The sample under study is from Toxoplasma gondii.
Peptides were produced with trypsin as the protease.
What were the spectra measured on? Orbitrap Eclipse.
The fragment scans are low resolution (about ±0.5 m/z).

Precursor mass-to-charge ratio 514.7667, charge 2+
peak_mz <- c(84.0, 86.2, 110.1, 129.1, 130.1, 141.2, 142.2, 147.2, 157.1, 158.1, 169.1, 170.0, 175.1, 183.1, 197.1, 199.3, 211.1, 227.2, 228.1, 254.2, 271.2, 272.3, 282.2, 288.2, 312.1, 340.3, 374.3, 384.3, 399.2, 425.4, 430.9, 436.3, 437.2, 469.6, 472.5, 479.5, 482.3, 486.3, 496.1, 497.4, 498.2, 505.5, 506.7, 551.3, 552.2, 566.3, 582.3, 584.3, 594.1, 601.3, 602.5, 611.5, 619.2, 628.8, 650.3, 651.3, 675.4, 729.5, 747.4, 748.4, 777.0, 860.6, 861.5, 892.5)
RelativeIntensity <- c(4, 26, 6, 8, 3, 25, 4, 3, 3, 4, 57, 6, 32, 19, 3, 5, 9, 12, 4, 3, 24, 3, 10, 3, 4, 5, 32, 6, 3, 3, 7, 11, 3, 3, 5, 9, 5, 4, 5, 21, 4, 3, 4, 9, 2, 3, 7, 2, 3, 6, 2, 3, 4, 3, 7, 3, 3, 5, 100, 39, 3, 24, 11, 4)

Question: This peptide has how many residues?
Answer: 10 residues.

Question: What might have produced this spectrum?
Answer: APLPVDSSDK, 0.99

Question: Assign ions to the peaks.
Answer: 147.2 is y1 | 436.3 is y4 | 551.3 is y5 | 650.3 is y6 | 747.4 is y7 | 374.3 is y7²⁺ | 860.6 is y8 | 479.5 is y9²⁺ | 169.1 is b2 | 282.2 is b3 | 141.2 is a2 | 254.2 is a3 | 86.2 is imm L/I | 437.2 is y4+i | 552.2 is y5+i | 651.3 is y6+i | 748.4 is y7+i | 861.5 is y8+i

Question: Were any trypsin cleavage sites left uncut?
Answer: No missed sites.

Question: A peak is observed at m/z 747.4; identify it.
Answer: m/z 747.4 is assigned as y7, that is, the last 7 residues (PVDSSDK), charge 1+.

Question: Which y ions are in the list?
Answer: y1, y4, y5, y6, y7, y8 and y9.